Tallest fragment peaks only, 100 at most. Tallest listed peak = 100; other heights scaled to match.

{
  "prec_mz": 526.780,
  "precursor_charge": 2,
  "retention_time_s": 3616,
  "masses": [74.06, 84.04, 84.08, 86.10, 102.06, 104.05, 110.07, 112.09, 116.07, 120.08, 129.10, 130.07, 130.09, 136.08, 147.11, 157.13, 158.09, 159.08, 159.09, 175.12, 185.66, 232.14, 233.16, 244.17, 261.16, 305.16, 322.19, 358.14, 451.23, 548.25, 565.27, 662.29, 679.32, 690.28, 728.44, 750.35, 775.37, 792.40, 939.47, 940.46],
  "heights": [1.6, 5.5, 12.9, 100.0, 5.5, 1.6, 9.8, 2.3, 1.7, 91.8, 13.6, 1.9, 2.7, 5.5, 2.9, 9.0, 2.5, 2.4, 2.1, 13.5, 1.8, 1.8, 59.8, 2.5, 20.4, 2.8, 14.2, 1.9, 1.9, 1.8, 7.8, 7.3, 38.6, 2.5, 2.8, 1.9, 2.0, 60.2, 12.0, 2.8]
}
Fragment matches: 86.10 imm(L/I); 120.08 imm(F); 792.40 y6; 233.16 a2; 679.32 y5; 261.16 b2; 322.19 y2; 175.12 y1; 939.47 y7; 565.27 y4; 662.29 y5-NH3; 84.04 imm(E-H2O); 102.06 imm(E); 305.16 y2-NH3; 158.09 y1-NH3; 112.09 imm(R-NH3); 775.37 y6-NH3; 358.14 internal NNE; 451.23 y3; 548.25 y4-NH3
Proposed peptides:
1. LFINNEFR	99%
Calculated mass: 1051.5451 Da
Matched intensity: 84%
Cleavages seen: 7 of 7
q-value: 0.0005
Protein match: aldehyde dehydrogenase (NAD(+)) (DPMN_103504, A0A9D4HA63)
Order not fixed by the main ion series: none

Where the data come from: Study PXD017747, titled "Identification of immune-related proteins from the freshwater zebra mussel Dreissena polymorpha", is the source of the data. Sample source (organism): Dreissena polymorpha. Proteins were subjected to digestion with trypsin. Acquired on Q Exactive HF.